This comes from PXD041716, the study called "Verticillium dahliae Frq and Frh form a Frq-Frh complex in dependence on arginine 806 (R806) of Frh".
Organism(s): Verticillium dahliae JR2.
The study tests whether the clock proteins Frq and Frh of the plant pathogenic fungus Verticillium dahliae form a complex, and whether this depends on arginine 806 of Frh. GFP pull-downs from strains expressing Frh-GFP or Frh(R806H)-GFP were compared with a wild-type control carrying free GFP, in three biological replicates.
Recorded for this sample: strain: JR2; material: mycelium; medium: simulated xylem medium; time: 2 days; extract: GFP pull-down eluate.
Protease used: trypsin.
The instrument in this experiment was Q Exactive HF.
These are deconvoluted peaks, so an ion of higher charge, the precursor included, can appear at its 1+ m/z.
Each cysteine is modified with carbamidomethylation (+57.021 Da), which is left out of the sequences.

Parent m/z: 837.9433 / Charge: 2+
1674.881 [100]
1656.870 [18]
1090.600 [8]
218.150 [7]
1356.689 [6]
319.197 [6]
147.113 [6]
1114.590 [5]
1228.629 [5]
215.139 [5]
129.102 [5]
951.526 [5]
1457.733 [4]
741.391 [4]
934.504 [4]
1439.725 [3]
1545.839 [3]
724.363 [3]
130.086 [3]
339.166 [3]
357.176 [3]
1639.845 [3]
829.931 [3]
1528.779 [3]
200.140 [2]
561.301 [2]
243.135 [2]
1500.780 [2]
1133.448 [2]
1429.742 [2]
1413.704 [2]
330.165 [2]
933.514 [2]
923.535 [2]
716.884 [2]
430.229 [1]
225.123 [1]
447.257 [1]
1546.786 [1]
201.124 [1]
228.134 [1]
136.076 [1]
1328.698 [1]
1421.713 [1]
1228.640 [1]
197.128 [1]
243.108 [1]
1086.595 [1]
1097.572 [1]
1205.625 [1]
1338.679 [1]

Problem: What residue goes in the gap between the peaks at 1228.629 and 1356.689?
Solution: Spacing 128.060 -> glutamine (Q), residue mass 128.059.

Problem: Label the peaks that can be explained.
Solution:
y1-H2O	129.102
y1-NH3	130.086
immonium Y	136.076
y1	147.113
y2-H2O	200.140
y2-NH3	201.124
a2	215.139
y2	218.150
b2-H2O	225.123
int LN	228.134
int NQ	243.108
b2	243.135
y3	319.197
b3-H2O	339.166
b3	357.176
y4-NH3	430.229
y4	447.257
y5	561.301
y12++	716.884
y6	724.363
b6	741.391
a8	923.535
b8-H2O	933.514
y8	934.504
b8	951.526
a9	1086.595
y9	1090.600
b9-NH3	1097.572
b9	1114.590
y10	1205.625
b10	1228.629
a11	1328.698
b11-H2O	1338.679
b11	1356.689
a12	1429.742
b12-H2O	1439.725
b12	1457.733
a13	1500.780
b13	1528.779
y13	1545.839
parent	1674.881

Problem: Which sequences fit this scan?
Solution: {"ELNLDRPIYNQTAK": "99%"}